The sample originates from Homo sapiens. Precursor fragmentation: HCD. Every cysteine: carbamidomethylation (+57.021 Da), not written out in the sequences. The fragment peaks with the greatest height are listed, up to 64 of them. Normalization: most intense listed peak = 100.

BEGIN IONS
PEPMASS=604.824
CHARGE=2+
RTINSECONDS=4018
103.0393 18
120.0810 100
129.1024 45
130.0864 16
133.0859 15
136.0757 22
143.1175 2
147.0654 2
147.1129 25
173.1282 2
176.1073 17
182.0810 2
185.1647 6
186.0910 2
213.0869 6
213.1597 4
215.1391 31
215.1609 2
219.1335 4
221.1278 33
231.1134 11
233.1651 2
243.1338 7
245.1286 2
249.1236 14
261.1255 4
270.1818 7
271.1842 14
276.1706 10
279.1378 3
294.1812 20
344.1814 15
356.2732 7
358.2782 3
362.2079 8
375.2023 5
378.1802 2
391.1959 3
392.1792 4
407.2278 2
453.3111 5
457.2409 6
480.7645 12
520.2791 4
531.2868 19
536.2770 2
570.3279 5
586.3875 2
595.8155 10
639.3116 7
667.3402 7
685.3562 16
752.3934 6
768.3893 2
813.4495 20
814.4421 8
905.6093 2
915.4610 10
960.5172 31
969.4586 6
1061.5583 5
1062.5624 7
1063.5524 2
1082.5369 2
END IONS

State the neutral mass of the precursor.
With 1.00728 as the proton mass, (m/z − 1.00728) × 2 = 1207.633 Da.

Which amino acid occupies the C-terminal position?
K, lysine.

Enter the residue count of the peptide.
Peptide length = 9 residues.

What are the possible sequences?
FTFKDLYFK
Probability correct: 99%

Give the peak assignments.
147.1129 is y1 | 294.1812 is y2 | 457.2409 is y3 | 570.3279 is y4 | 685.3562 is y5 | 813.4495 is y6 | 407.2278 is y6 2+ | 960.5172 is y7 | 480.7645 is y7 2+ | 1061.5583 is y8 | 531.2868 is y8 2+ | 249.1236 is b2 | 639.3116 is b5 | 752.3934 is b6 | 915.4610 is b7 | 129.1024 is y1-H2O | 130.0864 is y1-NH3 | 276.1706 is y2-H2O | 667.3402 is y5-H2O | 231.1134 is b2-H2O | 378.1802 is b3-H2O | 221.1278 is a2 | 595.8155 is parent-H2O 2+ | 391.1959 is internal-FKD | 392.1792 is internal-DLY | 520.2791 is internal-KDLY | 120.0810 is immonium F | 136.0757 is immonium Y

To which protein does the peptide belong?
Guanine nucleotide-binding protein G(i) subunit alpha-3 (GNAI3, P08754), residues 189 to 197.

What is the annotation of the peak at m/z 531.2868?
For m/z 531.2868, the assignment is y8 2+: the last 8 residues (TFKDLYFK), charge 2+.

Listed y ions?
y1, y2, y3, y4, y5, y6, y7 and y8.

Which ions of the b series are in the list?
b2, b5, b6 and b7.